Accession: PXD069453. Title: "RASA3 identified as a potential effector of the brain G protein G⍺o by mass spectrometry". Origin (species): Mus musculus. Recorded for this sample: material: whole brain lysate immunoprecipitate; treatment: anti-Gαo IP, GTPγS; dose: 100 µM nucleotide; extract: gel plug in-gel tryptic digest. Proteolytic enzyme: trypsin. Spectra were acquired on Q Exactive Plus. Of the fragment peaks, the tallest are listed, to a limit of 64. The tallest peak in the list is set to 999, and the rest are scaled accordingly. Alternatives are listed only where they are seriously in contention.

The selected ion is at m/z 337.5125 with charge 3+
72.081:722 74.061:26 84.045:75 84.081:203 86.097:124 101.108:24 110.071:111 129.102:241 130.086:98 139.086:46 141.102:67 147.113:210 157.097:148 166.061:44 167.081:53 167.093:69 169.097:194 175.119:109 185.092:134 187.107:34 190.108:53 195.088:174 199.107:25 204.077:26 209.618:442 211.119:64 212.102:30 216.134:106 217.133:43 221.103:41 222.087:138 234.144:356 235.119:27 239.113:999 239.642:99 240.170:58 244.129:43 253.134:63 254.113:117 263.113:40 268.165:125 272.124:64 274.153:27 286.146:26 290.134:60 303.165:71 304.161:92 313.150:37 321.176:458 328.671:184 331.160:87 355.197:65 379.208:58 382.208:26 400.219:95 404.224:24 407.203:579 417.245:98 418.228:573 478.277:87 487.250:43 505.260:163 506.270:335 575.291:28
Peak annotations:
immonium V: 72.081
y1 2+: 74.061
immonium K-NH3: 84.081
immonium K: 101.108
immonium H: 110.071
y1-H2O: 129.102
y1-NH3: 130.086
int(PA-CO): 141.102
y1: 147.113
int(SP-CO): 157.097
int(SP-H2O): 167.081
int(PA): 169.097
int(SP): 185.092
int(VS): 187.107
y4 2+: 209.618
a2: 211.119
y2-H2O: 216.134
b2-H2O: 221.103
y2: 234.144
int(HP): 235.119
b2: 239.113
y5-H2O 2+: 244.129
y5 2+: 253.134
int(SPS-H2O): 254.113
int(PAV): 268.165
int(SPS): 272.124
y3-H2O: 303.165
y3: 321.176
int(PAVS): 355.197
a4: 379.208
y4-H2O: 400.219
b4: 407.203
y4: 418.228
a5: 478.277
y5-H2O: 487.250
y5: 505.260
b5: 506.270
b6-H2O: 575.291
Leading candidate: THPAVSPSSK (firm)
Modifications: none | Molecular formula: C43H71N13O15 | Cleavages seen: 7 of 9 | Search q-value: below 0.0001 | Organism: Mus musculus | Precursor neutral mass: 1009.516 Da | Residues whose order the peaks leave open: T1-H2, P3-A4